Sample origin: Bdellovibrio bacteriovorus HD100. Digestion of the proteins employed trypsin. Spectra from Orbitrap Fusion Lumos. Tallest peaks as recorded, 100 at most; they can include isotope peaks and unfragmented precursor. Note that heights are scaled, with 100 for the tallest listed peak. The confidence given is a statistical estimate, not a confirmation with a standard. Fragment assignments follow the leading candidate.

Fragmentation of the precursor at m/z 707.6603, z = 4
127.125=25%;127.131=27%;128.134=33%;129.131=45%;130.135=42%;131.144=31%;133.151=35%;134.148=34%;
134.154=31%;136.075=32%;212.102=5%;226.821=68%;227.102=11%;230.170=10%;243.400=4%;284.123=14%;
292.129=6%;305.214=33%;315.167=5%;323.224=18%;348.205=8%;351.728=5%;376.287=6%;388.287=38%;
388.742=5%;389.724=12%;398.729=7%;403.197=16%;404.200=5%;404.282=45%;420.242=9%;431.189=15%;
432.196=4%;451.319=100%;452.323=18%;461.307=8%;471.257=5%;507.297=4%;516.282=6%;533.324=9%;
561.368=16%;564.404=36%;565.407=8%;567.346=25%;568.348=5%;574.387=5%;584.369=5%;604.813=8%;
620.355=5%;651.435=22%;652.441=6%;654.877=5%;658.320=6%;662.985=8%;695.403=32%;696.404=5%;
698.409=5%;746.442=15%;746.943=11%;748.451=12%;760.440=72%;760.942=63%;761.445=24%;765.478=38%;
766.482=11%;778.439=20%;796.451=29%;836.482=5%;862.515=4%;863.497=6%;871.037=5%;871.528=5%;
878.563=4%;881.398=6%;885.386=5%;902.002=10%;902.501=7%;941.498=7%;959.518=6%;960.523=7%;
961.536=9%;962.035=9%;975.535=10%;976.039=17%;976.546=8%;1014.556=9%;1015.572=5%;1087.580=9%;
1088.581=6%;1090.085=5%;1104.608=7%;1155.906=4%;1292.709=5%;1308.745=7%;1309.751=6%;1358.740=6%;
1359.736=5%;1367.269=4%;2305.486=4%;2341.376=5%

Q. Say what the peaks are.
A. 451.319 -> y1; 564.404 -> y2; 651.435 -> y3; 765.478 -> y4; 878.563 -> y5; 1308.745 -> y9; 654.877 -> y9++; 404.282 -> b1; 567.346 -> b2; 695.403 -> b3; 796.451 -> b4; 959.518 -> b5; 1087.580 -> b6; 760.440 -> b7++; 902.002 -> b10++; 975.535 -> b11++; 748.451 -> y4-NH3; 862.515 -> y10-NH3++; 778.439 -> b4-H2O; 941.498 -> b5-H2O; 376.287 -> a1; 227.102 -> PE internal; 284.123 -> PEG internal; 292.129 -> YQ internal; 315.167 -> INS internal; 431.189 -> PEGF internal; 561.368 -> QK[TMTpro] internal; 658.320 -> PEGFIN internal; 136.075 -> imm. Y; 305.214 -> tag ion; 127.125 -> reporter; 127.131 -> reporter; 128.134 -> reporter; 129.131 -> reporter; 130.135 -> reporter; 131.144 -> reporter; 133.151 -> reporter; 134.148 -> reporter; 134.154 -> reporter; 432.196 -> PEGF internal 13C; 452.323 -> y1 13C; 565.407 -> y2 13C; 568.348 -> b2 13C; 652.441 -> y3 13C; 696.404 -> b3 13C; 760.942 -> b7++ 13C; 761.445 -> b7++ 13C2; 766.482 -> y4 13C; 902.501 -> b10++ 13C; 960.523 -> b5 13C; 976.039 -> b11++ 13C; 976.546 -> b11++ 13C2; 1088.581 -> b6 13C; 1309.751 -> y9 13C

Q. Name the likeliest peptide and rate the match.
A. [TMTpro]-VYQTYQK[TMTpro]PEGFINSLK[TMTpro]
Estimated confidence: firm

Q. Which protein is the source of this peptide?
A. ABC-type daunorubicin resistance ATP-binding protein (drrA, Q6MHF8), residues 13 to 28.

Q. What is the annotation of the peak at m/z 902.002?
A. m/z 902.002 is labelled b10++, which refers to the first 10 residues (VYQTYQKPEG), charge 2+.

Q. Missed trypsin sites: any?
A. No.

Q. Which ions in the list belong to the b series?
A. b1, b2, b3, b4, b5, b6, b7, b10 and b11.